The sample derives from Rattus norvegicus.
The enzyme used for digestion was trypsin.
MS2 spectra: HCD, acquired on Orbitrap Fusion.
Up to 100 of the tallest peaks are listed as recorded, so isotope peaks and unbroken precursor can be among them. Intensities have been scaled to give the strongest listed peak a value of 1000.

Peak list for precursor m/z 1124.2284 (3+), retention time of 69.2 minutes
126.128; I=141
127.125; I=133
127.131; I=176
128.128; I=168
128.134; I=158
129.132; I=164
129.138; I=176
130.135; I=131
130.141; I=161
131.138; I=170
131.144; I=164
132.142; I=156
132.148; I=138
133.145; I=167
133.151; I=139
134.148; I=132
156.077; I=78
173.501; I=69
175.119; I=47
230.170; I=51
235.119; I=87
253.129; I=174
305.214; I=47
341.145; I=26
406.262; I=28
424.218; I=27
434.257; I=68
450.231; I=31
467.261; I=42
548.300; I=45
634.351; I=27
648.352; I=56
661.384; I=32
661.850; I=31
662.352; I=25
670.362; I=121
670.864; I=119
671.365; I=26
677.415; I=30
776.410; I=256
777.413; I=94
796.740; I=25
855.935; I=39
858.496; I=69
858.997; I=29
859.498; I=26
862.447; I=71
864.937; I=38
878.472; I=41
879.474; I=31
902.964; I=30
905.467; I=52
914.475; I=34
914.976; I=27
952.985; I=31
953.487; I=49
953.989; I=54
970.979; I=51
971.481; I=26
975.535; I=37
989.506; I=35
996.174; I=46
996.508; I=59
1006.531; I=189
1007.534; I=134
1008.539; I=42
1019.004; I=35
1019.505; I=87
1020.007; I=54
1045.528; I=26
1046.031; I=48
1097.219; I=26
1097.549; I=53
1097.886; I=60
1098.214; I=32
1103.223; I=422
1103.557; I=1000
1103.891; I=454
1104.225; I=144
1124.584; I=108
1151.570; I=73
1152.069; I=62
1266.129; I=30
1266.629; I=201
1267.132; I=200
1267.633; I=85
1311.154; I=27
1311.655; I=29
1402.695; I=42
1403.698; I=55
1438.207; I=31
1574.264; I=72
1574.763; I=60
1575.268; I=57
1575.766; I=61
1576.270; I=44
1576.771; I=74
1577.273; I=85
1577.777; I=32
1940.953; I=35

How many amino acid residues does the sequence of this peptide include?
28 residues in total.

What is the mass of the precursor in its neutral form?
Applying (m/z − 1.00728) × 3 yields 3369.663 Da.

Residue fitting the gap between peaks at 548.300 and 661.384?
A difference of 113.084 is observed; it matches leucine or isoleucine (L/I), residue mass 113.084.

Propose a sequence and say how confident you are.
[+304.2071]-ENLDPSNLM[+15.9949]PPPNQTPSPDQPFALSTSR
ID confidence: probable, 90%

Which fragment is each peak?
126.128 reporter, 127.125 reporter, 127.131 reporter, 128.128 reporter, 128.134 reporter, 129.132 reporter, 129.138 reporter, 130.135 reporter, 130.141 reporter, 131.138 reporter, 131.144 reporter, 132.142 reporter, 132.148 reporter, 133.145 reporter, 133.151 reporter, 134.148 reporter, 175.119 y1, 305.214 intact tag, 341.145 internal-PDQ, 406.262 a1, 434.257 b1, 450.231 y4, 548.300 b2, 634.351 y6, 661.384 b3, 776.410 b4, 777.413 b4 iso1, 878.472 y8, 879.474 y8 iso1, 989.506 y9-NH3, 1006.531 y9, 1007.534 y9 iso1, 1008.539 y9 iso2, 1019.004 y19++, 1103.557 y10-H2O, 1402.695 y13, 1403.698 y13 iso1

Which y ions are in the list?
y1, y4, y6, y8, y9, y13 and y19.